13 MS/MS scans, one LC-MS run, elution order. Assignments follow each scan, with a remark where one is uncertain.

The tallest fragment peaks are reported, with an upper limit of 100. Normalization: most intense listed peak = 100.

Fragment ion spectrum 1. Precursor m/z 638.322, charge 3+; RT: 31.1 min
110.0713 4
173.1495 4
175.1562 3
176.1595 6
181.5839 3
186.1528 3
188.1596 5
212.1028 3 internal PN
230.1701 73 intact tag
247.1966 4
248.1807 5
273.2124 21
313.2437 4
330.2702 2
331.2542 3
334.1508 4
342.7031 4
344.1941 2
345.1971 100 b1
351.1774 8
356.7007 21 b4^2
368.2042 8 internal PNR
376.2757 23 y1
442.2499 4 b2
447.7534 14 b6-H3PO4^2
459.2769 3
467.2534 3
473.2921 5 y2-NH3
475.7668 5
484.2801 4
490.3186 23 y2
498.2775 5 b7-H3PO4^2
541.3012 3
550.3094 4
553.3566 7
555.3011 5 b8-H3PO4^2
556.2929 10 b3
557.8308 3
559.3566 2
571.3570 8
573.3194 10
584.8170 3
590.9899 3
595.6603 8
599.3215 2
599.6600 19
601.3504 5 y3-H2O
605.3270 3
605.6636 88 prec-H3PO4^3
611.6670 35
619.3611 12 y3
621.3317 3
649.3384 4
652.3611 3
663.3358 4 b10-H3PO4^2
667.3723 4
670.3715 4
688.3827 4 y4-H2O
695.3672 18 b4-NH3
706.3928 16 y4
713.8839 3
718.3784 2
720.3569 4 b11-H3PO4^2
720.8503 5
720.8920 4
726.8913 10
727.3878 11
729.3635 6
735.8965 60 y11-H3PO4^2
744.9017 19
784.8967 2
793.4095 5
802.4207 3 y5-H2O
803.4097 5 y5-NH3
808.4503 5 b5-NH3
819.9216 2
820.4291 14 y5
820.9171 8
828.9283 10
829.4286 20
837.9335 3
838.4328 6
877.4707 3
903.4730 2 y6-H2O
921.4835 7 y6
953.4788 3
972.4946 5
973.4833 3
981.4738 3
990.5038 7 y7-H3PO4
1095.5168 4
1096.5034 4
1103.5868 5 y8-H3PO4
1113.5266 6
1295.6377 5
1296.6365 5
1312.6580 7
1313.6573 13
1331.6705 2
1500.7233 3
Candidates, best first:
- [+229.1629]-DPNRIS[+79.9663]TNSENK[+229.1629], 99%

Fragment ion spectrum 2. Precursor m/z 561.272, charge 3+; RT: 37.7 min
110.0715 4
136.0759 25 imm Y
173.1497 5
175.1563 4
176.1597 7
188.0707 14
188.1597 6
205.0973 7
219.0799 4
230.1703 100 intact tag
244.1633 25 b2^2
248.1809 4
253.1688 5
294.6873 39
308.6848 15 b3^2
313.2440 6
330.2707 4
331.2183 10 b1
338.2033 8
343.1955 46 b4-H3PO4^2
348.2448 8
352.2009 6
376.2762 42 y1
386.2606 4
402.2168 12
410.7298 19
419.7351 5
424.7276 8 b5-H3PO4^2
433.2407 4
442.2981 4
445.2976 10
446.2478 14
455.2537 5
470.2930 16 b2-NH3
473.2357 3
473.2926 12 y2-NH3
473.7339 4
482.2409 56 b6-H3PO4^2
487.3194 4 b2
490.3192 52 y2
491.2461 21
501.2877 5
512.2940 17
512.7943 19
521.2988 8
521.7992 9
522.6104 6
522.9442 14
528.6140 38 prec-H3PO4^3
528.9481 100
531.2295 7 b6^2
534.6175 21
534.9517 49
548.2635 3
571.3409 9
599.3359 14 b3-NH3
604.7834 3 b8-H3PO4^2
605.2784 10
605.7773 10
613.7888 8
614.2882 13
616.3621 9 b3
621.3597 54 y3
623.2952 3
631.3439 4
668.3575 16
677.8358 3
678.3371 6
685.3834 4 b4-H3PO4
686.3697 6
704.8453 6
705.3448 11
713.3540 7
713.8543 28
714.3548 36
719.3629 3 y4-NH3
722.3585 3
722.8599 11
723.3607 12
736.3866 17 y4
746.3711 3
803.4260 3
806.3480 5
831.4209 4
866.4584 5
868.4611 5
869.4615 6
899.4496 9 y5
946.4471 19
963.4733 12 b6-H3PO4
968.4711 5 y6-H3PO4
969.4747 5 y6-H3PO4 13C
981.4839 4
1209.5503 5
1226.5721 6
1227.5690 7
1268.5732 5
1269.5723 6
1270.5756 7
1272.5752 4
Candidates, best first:
- [+229.1629]-TRES[+79.9663]YDMNK[+229.1629], 99%

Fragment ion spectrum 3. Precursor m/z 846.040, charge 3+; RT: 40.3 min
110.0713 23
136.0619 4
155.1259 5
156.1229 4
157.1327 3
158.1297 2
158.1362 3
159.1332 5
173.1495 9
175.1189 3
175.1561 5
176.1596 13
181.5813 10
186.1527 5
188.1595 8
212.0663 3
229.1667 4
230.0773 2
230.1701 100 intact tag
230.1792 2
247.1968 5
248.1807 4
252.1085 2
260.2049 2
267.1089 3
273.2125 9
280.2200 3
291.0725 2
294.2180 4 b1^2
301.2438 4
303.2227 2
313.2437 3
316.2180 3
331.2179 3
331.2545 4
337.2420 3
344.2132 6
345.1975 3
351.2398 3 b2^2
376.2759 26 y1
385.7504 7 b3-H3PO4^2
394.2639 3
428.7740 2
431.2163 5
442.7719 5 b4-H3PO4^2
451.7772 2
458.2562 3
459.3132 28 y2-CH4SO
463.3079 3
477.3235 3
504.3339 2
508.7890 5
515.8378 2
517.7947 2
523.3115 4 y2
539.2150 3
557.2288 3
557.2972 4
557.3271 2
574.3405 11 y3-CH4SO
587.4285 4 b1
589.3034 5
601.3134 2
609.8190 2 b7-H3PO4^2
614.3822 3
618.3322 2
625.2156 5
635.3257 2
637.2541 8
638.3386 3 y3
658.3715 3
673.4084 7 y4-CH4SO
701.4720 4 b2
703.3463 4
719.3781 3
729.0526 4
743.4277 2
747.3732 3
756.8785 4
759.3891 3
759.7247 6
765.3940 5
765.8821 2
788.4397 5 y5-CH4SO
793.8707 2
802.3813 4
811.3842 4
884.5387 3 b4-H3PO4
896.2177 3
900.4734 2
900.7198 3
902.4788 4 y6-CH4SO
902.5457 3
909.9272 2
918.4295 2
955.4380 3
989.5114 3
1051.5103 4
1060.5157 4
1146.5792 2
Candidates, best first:
- [+229.1629]-K[+229.1629]NS[+79.9663]NC[+57.0215]SSSS[+79.9663]NDVDM[+15.9949]K[+229.1629], 25%
- [+229.1629]-K[+229.1629]NS[+79.9663]NC[+57.0215]SSS[+79.9663]SNDVDM[+15.9949]K[+229.1629], 20%
- [+229.1629]-K[+229.1629]NSNC[+57.0215]SS[+79.9663]SS[+79.9663]NDVDM[+15.9949]K[+229.1629], 10%
- [+229.1629]-K[+229.1629]NSNC[+57.0215]S[+79.9663]SSS[+79.9663]NDVDM[+15.9949]K[+229.1629], 10%
The peaks do not settle the modification site.

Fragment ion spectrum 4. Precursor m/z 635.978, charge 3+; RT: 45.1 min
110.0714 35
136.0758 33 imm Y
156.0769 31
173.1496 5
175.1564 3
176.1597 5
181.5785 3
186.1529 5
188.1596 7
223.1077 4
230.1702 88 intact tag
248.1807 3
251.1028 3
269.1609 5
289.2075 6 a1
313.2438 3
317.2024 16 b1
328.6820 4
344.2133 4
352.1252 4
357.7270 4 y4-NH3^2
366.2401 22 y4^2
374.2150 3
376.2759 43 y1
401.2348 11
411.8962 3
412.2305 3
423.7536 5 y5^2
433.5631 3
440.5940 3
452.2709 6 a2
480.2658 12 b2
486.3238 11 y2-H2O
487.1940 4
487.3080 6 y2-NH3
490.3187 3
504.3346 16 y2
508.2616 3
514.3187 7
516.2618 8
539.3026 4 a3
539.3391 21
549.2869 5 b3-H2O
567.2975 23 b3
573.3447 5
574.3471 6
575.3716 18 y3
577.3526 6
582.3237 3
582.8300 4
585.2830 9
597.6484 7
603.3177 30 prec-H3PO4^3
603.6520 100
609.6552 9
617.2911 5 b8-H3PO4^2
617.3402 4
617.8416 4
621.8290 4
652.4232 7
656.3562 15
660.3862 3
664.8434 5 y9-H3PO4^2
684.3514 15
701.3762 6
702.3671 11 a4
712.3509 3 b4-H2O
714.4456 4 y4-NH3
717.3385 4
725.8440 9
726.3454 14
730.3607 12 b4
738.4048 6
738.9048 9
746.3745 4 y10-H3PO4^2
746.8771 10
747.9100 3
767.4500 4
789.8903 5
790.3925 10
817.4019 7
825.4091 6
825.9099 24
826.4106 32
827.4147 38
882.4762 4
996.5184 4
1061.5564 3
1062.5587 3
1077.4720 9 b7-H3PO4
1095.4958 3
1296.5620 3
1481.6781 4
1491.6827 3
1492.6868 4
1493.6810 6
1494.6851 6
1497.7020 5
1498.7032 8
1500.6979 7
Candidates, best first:
- [+229.1629]-SYSYYS[+79.9663]DRAQK[+229.1629], 99%

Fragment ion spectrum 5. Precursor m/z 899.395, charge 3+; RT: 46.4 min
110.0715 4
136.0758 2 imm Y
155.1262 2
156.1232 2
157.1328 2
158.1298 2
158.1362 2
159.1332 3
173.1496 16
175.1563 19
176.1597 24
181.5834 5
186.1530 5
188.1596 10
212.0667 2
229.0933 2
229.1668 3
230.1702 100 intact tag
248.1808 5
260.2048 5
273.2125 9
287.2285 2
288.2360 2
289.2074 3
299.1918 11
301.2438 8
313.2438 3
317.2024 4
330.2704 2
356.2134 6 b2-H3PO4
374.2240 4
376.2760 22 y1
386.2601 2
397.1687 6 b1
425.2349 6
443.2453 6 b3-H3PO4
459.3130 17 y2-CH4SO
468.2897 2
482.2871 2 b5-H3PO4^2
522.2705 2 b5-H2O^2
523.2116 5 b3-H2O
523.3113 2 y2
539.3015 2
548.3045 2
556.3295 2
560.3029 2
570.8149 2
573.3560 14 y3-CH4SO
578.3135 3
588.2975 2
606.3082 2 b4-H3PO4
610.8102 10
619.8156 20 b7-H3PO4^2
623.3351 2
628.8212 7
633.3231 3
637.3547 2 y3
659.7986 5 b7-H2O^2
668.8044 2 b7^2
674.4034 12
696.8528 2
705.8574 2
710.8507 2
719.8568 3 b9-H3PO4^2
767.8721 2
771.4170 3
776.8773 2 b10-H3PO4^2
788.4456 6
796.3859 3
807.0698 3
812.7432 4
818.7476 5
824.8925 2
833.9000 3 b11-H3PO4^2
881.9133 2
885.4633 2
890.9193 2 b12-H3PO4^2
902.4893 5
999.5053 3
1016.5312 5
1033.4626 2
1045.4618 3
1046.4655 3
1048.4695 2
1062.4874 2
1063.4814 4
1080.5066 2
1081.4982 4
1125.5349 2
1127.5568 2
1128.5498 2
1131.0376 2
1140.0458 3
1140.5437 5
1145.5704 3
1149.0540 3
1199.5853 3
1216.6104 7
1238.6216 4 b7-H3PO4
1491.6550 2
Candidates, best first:
- [+229.1629]-S[+79.9663]GSYK[+229.1629]C[+57.0215]DAENNNT[+79.9663]NM[+15.9949]K[+229.1629], 65%
- [+229.1629]-SGS[+79.9663]YK[+229.1629]C[+57.0215]DAENNNT[+79.9663]NM[+15.9949]K[+229.1629], 35%
The peaks do not settle the modification site.

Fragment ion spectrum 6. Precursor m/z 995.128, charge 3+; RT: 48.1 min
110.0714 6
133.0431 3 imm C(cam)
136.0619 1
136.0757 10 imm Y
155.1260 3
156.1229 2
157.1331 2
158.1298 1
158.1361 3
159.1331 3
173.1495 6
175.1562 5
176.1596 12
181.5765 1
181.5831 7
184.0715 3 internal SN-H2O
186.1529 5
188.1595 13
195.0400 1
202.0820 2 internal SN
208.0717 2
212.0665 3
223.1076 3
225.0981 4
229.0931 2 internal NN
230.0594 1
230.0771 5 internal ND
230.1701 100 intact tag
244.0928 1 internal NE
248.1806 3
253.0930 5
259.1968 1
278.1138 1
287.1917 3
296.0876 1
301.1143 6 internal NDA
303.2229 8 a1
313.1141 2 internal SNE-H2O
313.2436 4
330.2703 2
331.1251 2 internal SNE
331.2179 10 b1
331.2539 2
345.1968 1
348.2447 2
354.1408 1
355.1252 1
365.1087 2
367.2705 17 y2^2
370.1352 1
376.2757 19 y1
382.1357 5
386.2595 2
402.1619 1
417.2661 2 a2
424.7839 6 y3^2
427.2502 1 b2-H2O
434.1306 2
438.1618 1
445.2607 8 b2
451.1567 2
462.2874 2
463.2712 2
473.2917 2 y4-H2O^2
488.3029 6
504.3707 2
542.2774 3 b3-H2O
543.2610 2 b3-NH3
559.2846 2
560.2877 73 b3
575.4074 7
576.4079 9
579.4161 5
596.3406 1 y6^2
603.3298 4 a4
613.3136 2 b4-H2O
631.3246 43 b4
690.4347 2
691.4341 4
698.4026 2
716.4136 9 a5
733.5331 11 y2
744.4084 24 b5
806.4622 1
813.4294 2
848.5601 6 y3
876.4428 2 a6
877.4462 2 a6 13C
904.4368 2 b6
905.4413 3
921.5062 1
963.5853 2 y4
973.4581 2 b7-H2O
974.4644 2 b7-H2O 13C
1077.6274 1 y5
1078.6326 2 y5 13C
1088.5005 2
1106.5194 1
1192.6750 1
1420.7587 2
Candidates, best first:
- [+229.1629]-TNDAIC[+57.0215]SNESY[+79.9663]NNNNDDK[+229.1629]K[+229.1629], 35%
- [+229.1629]-TNDAIC[+57.0215]S[+79.9663]NESYNNNNDDK[+229.1629]K[+229.1629], 35%
- [+229.1629]-TNDAIC[+57.0215]SNES[+79.9663]YNNNNDDK[+229.1629]K[+229.1629], 25%
The peaks do not settle the modification site.

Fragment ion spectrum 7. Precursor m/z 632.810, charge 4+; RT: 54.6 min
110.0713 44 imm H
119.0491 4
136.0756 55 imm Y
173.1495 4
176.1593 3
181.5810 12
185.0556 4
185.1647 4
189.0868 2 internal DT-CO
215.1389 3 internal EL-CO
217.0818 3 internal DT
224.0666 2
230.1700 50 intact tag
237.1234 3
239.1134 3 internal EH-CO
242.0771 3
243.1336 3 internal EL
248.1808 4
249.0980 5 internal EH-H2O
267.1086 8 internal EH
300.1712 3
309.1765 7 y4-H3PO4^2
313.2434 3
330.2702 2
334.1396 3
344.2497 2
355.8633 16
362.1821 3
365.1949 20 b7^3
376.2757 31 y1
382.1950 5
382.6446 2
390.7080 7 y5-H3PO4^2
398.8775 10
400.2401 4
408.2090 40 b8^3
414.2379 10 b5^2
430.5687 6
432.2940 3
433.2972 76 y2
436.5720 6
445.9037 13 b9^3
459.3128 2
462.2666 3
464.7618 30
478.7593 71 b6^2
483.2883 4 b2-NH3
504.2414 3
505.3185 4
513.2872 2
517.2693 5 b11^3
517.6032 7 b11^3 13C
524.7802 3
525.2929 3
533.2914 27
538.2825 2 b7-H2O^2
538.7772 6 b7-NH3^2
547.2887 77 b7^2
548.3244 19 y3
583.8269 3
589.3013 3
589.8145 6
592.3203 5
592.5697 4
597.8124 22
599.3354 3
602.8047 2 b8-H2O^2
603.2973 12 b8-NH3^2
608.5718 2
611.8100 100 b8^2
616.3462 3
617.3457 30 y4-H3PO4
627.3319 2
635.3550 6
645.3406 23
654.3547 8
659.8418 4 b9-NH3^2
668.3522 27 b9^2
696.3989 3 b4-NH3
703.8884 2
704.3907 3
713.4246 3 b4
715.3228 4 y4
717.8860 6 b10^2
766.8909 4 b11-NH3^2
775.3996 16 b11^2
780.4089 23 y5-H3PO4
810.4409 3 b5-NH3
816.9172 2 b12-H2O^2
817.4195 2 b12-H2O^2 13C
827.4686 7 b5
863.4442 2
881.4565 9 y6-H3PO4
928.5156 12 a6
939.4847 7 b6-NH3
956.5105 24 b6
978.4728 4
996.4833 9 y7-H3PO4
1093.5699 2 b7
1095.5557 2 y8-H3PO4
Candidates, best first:
- [+229.1629]-RNVNNEHELVDTYS[+79.9663]DGK[+229.1629], 98%

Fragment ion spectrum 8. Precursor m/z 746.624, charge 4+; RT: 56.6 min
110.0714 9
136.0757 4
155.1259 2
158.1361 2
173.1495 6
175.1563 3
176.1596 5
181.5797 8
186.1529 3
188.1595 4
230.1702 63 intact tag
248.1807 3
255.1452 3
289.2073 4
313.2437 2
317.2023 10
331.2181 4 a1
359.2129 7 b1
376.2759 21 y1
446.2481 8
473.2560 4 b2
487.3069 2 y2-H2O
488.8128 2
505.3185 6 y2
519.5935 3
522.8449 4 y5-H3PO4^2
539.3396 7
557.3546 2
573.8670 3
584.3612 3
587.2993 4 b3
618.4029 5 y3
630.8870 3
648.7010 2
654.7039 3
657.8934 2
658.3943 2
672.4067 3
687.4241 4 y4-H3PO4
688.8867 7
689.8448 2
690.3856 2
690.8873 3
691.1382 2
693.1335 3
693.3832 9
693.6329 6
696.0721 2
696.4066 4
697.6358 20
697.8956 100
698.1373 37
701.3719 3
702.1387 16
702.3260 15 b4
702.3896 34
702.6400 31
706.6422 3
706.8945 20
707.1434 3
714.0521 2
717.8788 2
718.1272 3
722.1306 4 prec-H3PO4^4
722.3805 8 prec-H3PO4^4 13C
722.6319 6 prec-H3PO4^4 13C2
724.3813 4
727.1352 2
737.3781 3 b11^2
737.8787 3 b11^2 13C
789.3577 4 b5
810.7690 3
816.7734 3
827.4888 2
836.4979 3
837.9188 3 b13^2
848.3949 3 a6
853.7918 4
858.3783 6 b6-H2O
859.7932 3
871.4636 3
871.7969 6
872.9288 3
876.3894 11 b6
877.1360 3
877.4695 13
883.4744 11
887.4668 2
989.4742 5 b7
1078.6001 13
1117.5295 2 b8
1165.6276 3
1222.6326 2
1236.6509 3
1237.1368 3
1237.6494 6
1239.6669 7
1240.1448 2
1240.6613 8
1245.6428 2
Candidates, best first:
- [+229.1629]-ENNDSSIQSIRSNS[+79.9663]K[+229.1629]S[+79.9663]IEK[+229.1629], 75%
- [+229.1629]-ENNDSSIQSIRS[+79.9663]NSK[+229.1629]S[+79.9663]IEK[+229.1629], 15%
The peaks do not settle the modification site.

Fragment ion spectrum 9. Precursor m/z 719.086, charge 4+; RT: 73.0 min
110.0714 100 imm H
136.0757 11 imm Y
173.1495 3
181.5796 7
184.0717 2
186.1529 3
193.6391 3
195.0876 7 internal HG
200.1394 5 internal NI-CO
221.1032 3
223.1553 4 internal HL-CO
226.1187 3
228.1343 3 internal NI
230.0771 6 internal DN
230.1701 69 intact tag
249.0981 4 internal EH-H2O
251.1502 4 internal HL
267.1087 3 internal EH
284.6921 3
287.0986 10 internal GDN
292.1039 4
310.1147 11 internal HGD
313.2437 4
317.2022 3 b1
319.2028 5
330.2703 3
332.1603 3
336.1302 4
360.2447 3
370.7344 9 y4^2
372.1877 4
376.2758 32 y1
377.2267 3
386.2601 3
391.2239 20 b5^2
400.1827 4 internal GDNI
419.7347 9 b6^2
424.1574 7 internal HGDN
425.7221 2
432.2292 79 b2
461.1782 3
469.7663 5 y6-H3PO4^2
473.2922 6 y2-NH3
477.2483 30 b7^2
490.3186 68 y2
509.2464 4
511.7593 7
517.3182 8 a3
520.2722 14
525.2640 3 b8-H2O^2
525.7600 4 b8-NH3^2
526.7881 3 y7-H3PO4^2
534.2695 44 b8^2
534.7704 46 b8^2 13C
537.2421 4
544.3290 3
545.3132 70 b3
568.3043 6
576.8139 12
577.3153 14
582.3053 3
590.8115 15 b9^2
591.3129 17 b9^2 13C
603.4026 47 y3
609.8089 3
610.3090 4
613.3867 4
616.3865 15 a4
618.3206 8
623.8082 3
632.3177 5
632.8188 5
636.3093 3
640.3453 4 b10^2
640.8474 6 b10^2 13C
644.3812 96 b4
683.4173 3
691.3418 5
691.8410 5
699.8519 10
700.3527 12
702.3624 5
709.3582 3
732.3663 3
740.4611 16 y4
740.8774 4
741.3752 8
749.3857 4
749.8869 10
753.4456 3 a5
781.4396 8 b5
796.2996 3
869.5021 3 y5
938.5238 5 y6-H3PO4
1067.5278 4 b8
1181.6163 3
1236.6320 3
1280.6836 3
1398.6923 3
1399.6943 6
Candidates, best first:
- [+229.1629]-SDIVHGDNIVY[+79.9663]SNNS[+79.9663]EHLNK[+229.1629], 55%
- [+229.1629]-SDIVHGDNIVYS[+79.9663]NNS[+79.9663]EHLNK[+229.1629], 45%
The peaks do not settle the modification site.

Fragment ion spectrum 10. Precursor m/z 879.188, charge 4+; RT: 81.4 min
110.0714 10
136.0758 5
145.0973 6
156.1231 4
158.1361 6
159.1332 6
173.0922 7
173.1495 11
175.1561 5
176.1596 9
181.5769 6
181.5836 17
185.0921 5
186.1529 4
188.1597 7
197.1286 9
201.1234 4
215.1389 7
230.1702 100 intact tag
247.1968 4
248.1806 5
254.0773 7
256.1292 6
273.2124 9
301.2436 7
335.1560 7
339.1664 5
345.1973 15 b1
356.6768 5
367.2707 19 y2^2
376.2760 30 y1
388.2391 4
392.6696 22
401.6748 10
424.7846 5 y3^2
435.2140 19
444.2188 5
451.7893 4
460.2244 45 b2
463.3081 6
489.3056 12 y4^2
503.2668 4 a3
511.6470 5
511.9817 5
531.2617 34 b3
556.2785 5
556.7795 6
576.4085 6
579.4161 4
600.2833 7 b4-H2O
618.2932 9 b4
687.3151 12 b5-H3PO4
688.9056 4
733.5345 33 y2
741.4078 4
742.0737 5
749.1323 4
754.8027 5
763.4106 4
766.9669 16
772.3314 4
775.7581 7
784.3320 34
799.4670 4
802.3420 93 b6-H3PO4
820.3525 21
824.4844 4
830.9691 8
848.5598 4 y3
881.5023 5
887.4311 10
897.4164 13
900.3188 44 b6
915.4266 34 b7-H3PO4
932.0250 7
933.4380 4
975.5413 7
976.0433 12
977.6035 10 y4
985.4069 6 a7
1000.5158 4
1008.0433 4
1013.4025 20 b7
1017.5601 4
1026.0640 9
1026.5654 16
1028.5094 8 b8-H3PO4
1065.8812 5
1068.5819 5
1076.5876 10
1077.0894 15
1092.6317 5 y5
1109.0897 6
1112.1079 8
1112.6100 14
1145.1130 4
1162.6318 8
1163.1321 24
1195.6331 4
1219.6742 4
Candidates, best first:
- [+229.1629]-DDASS[+79.9663]DILTATTSTNDM[+15.9949]K[+229.1629]DEDK[+229.1629]K[+229.1629], 90%
- [+229.1629]-DDAS[+79.9663]SDILTATTSTNDM[+15.9949]K[+229.1629]DEDK[+229.1629]K[+229.1629], 10%
The peaks do not settle the modification site.

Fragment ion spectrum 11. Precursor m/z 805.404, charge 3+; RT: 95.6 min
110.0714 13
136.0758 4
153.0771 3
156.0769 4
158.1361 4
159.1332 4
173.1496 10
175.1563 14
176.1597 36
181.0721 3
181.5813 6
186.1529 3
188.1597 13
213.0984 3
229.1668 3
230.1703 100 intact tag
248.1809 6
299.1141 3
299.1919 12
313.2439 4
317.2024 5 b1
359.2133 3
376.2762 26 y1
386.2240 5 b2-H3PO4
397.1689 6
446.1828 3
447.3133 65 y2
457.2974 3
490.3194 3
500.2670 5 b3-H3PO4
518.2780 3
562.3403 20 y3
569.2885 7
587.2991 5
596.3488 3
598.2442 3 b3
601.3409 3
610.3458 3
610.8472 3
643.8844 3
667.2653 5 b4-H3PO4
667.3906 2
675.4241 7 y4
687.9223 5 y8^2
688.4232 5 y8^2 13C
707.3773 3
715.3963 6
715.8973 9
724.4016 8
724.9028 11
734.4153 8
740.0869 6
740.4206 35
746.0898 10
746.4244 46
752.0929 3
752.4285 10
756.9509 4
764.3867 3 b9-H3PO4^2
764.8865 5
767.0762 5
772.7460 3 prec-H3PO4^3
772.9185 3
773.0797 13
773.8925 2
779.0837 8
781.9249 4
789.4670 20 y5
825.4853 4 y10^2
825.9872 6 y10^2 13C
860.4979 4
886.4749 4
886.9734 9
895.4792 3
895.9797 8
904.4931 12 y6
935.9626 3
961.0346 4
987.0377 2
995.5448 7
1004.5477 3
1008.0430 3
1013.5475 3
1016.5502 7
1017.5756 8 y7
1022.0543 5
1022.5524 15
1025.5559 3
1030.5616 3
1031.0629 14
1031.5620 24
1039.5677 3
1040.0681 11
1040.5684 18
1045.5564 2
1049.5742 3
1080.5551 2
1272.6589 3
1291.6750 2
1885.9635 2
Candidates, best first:
- [+229.1629]-SS[+79.9663]NS[+79.9663]FQK[+229.1629]LDNIDAK[+229.1629], 50%
- [+229.1629]-S[+79.9663]SNS[+79.9663]FQK[+229.1629]LDNIDAK[+229.1629], 45%
The peaks do not settle the modification site.

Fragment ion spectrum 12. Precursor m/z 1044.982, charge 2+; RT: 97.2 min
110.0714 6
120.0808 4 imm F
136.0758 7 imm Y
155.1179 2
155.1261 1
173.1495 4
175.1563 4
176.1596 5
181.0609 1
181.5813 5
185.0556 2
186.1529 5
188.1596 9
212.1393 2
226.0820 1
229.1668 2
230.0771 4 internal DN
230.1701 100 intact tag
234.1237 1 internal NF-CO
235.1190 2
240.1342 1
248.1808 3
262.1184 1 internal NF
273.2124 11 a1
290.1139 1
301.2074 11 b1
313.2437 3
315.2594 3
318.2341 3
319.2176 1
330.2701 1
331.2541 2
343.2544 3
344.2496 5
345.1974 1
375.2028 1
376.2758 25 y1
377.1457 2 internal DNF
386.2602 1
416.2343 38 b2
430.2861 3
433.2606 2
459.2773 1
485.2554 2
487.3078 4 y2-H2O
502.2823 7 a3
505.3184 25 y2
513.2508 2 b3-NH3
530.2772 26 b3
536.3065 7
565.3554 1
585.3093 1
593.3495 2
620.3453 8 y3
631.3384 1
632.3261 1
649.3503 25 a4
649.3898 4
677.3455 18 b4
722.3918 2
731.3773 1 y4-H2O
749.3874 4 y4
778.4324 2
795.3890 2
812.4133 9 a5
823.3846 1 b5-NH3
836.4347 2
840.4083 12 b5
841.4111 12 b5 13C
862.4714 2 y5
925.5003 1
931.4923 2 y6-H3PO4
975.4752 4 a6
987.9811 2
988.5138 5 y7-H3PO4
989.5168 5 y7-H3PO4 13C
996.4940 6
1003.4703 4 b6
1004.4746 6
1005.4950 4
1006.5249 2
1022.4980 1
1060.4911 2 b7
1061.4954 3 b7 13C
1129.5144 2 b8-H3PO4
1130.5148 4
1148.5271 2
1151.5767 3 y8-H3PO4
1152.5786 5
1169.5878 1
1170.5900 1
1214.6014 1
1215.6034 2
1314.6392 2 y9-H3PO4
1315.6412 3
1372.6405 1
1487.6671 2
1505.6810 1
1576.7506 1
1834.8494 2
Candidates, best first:
- [+229.1629]-ADNFYYGS[+79.9663]IEDEK[+229.1629], 99%

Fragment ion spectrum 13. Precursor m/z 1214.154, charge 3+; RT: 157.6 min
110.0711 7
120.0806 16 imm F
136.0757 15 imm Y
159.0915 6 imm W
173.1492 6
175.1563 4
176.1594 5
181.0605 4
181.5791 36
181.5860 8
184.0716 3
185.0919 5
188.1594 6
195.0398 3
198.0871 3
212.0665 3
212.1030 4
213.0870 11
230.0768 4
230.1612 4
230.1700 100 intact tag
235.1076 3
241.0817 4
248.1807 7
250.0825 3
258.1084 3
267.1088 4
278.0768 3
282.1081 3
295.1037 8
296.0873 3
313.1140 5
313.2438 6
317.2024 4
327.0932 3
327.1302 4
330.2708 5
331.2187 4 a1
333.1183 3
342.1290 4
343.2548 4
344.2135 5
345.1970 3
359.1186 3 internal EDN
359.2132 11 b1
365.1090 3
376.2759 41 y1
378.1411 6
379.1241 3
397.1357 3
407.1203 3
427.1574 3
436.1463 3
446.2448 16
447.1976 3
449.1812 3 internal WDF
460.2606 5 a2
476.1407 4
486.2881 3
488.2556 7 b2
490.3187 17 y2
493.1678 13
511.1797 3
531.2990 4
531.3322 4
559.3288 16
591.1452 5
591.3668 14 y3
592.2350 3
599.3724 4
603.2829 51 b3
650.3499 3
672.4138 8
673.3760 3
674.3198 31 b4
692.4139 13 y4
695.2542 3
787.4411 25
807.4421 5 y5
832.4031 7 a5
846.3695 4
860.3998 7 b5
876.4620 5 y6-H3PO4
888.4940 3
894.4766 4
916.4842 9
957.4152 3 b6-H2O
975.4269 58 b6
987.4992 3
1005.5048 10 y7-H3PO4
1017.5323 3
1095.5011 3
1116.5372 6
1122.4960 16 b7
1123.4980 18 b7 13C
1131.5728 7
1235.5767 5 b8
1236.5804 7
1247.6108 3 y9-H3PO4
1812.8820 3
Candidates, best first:
- [+229.1629]-EEDAWDFLY[+79.9663]NDNTEEDNQES[+79.9663]DTTNK[+229.1629], 55%
- [+229.1629]-EEDAWDFLYNDNT[+79.9663]EEDNQES[+79.9663]DTTNK[+229.1629], 40%
The peaks do not settle the modification site.

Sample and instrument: Taxon: Plasmodium falciparum 3D7. The sample: strain: 3D7 DiCre PP7-HA:loxP; material: schizonts (saponin-lysed parasite pellet); medium: RPMI 1640 with Albumax II in human erythrocytes; extract: SMOAC phosphopeptide enrichment, basic reversed-phase fractionation; tmt channels: vehicle (DMSO) vs rapamycin-induced PP7 disruption, 5 each; fraction: fraction 4. Digestion was done with trypsin. Spectra were acquired by HCD fragmentation; the instrument was Orbitrap Eclipse.